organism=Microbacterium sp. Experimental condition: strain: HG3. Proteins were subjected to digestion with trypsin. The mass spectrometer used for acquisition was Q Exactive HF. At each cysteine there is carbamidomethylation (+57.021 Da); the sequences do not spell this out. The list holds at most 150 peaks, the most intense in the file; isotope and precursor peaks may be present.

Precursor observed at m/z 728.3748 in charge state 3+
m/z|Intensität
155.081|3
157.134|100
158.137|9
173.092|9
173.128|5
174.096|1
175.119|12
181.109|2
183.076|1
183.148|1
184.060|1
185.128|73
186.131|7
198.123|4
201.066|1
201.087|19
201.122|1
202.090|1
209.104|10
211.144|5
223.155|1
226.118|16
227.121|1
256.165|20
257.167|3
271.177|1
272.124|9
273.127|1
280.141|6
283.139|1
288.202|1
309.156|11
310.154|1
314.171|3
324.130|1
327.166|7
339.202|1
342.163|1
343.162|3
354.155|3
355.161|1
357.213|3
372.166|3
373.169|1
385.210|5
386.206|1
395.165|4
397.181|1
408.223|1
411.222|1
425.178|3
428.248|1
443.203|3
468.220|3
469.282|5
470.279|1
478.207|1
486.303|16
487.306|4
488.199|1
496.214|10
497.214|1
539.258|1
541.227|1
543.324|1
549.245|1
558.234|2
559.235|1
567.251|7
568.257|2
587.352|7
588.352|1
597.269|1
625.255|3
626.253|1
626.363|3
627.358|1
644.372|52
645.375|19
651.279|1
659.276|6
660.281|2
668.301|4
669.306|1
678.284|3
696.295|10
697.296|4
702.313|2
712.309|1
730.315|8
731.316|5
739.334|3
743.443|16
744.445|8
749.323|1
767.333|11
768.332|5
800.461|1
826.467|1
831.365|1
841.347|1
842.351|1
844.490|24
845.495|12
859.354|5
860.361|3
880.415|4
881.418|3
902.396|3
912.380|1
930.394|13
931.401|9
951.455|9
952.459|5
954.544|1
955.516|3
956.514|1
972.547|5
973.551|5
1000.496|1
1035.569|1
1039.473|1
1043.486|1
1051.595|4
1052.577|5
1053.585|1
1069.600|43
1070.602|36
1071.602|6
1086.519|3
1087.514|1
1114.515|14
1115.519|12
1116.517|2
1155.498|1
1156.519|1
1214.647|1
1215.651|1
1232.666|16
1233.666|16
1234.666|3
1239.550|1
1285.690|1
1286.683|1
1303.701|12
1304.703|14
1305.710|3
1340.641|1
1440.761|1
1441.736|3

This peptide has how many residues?
Residue count: 21.

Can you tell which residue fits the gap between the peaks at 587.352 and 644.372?
Delta = 57.020; match: glycine (G) (residue mass 57.021).

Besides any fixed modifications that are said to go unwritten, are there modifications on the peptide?
Modifications to report: none.

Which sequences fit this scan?
* ALAEATDAHAYPQTVGTPTLR, probability 99%

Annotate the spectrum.
a2 157.13 | b2 185.13 | y6 644.37 | y10 1069.60 | y10 M+1 1070.60 | y8 844.49 | b3 256.17 | int AE 201.09 | y6 M+1 645.38 | y7 743.44 | y4 486.30 | int PQ 226.12 | y11 1232.67 | y11 M+1 1233.67 | b11 1114.52 | y12 M+1 1304.70 | y12 1303.70 | y8 M+1 845.50 | b11 M+1 1115.52 | y1 175.12 | int PQT-18 309.16 | int AH 209.10 | int AEA 272.12 | b10 951.46 | a2 M+1 158.14 | int AT 173.09 | y7 M+1 744.45 | int PQT 327.17 | b2 M+1 186.13 | y5 587.35 | y10 M+2 1071.60 | int AHA 280.14 | y4-17 469.28 | b4 385.21 | y9 972.55 | b10 M+1 952.46 | y10-17 1052.58 | int TV-28 173.13 | y9 M+1 973.55 | y10-18 1051.60 | y4 M+1 487.31 | int PQ-28 198.12 | b9 880.42 | int DAHA 395.17 | a4 357.21 | int HAY 372.17 | y9-17 955.52 | y12 M+2 1305.71 | int AHAY 443.20 | b3 M+1 257.17 | y11 M+2 1234.67 | int TDAH 425.18 | b9 M+1 881.42 | int AT-18 155.08 | a11 1086.52 | y6-18 626.36 | int LAE 314.17 | b11 M+2 1116.52 | int AH-28 181.11 | y12-17 1286.68 | int DAH 324.13 | y2 288.20 | y10-17 M+1 1053.59 | y13 1440.76 | y12-18 1285.69 | int AEAT 373.17 | int TV 201.12 | a11 M+1 1087.51 | y5 M+1 588.35 | int AE-18 183.08 | y2-17 271.18 | y11-18 1214.65 | y9-18 954.54 | int PQ M+1 227.12 | y11-18 M+1 1215.65 | int AE M+1 202.09 | y9-17 M+1 956.51 | int AEA M+1 273.13 | int AT M+1 174.10 | int QTVG 386.21

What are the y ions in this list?
y1, y2, y4, y5, y6, y7, y8, y9, y10, y11, y12 and y13.